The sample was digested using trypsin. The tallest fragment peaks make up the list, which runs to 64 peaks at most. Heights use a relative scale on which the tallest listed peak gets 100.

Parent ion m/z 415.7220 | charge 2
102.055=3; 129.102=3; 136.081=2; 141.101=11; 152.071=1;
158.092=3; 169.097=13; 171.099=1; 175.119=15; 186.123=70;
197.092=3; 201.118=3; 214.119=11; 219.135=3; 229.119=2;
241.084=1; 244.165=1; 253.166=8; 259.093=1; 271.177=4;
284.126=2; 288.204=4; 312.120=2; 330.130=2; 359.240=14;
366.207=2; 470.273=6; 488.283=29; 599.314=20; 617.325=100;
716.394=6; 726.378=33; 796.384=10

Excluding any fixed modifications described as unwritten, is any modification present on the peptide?
No reportable modification.

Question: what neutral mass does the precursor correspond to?
Multiplying (m/z − 1.00728) by 2 gives a neutral mass of 829.429 Da.

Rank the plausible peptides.
NVEEALR
Confidence in the match: secure
Other candidates: nothing close

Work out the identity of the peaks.
m/z 102.055: E immonium
m/z 158.092: y1-NH3
m/z 175.119: y1
m/z 186.123: a2
m/z 197.092: b2-NH3
m/z 214.119: b2
m/z 229.119: internal-VE
m/z 241.084: internal-EE-H2O
m/z 259.093: internal-EE
m/z 271.177: y2-NH3
m/z 288.204: y2
m/z 312.120: internal-EEA-H2O
m/z 330.130: internal-EEA
m/z 359.240: y3
m/z 470.273: y4-H2O
m/z 488.283: y4
m/z 599.314: y5-H2O
m/z 617.325: y5
m/z 716.394: y6

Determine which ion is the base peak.
The annotation at m/z 617.325 is y5, which stands for the last 5 residues (EEALR), charge 1+.

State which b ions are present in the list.
b2.

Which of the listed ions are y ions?
y1, y2, y3, y4, y5 and y6.